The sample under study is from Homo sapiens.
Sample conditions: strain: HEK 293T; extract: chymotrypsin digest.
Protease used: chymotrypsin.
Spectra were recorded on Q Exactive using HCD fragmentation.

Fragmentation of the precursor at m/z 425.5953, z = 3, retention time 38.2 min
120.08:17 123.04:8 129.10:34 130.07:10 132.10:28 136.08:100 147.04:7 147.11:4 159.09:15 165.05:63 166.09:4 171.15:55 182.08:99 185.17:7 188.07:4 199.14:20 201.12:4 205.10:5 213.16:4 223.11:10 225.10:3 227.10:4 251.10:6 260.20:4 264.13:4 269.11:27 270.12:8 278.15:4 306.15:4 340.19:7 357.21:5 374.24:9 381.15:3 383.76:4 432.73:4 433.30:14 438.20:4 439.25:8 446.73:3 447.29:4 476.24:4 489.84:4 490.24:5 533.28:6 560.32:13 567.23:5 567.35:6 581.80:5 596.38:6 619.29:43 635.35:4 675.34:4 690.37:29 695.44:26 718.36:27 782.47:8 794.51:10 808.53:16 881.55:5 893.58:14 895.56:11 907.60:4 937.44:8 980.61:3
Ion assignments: {"136.08": "Imm-Y", "171.15": "a2", "182.08": "y1", "199.14": "b2", "251.10": "y2-H2O", "269.11": "y2", "340.19": "internal-PEL", "439.25": "internal-PELV", "447.29": "b8^2+", "794.51": "b7", "893.58": "b8"}
Ranked matches: {"VVKKPELVISY": "very strong"}
Modified residues: none
Elemental formula: C61H103N13O16
Calculated monoisotopic mass: 1273.7646 Da
Share of listed intensity explained: 39%
Bond coverage: 5 of 10
Source protein: General transcription factor II-I (GTF2I, P78347)
Species: Homo sapiens
Residues whose order the peaks leave open: K3-L7